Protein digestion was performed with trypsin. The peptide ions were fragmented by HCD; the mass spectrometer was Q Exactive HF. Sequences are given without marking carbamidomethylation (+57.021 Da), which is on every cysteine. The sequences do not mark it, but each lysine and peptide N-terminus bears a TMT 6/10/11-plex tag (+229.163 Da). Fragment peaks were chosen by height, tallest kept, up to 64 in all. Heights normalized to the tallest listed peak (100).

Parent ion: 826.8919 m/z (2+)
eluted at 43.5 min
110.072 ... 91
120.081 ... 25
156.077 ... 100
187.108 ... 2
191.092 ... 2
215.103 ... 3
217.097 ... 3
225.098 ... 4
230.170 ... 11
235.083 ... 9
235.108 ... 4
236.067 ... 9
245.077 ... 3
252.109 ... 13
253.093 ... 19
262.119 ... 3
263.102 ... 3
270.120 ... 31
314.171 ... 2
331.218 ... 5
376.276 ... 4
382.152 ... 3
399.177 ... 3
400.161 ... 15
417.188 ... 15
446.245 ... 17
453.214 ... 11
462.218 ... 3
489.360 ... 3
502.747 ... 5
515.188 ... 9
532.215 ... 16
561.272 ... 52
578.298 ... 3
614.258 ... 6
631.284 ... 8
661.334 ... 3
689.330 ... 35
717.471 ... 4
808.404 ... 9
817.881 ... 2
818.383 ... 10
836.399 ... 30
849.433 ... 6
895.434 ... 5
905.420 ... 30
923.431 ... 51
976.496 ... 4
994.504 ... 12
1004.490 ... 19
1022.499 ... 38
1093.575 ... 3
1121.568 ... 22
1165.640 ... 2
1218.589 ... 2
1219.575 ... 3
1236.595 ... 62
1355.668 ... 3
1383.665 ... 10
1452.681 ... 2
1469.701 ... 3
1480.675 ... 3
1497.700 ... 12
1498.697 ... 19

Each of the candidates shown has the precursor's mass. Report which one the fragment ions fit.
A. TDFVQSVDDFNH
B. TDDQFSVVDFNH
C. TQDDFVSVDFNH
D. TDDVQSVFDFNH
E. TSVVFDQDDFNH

B = TDDQFSVVDFNH. Matching the b and y ions to the spectrum gives 10 for A, 16 for B, 13 for C, 11 for D and 9 for E.

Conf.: 99%
Identified fragments:
| m/z | ion |
|---|---|
| 110.072 | immonium H |
| 120.081 | immonium F |
| 156.077 | y1 |
| 187.108 | int. SV |
| 215.103 | int. VD |
| 217.097 | int. FS-H2O |
| 230.170 | intact tag |
| 235.108 | int. FS |
| 252.109 | y2-H2O |
| 253.093 | y2-NH3 |
| 262.119 | int. FN |
| 263.102 | int. DF |
| 270.120 | y2 |
| 314.171 | int. VVD |
| 331.218 | b1 |
| 399.177 | y3-H2O |
| 400.161 | y3-NH3 |
| 417.188 | y3 |
| 446.245 | b2 |
| 515.188 | y4-NH3 |
| 532.215 | y4 |
| 561.272 | b3 |
| 614.258 | y5-NH3 |
| 631.284 | y5 |
| 661.334 | a4 |
| 689.330 | b4 |
| 808.404 | a5 |
| 817.881 | precursor-H2O++ |
| 818.383 | precursor-NH3++ |
| 836.399 | b5 |
| 895.434 | a6 |
| 905.420 | b6-H2O |
| 923.431 | b6 |
| 994.504 | a7 |
| 1004.490 | b7-H2O |
| 1022.499 | b7 |
| 1093.575 | a8 |
| 1121.568 | b8 |
| 1218.589 | b9-H2O |
| 1219.575 | b9-NH3 |
| 1236.595 | b9 |
| 1355.668 | a10 |
| 1383.665 | b10 |
| 1480.675 | b11-NH3 |
| 1497.700 | b11 |
| 1498.697 | b11 13C |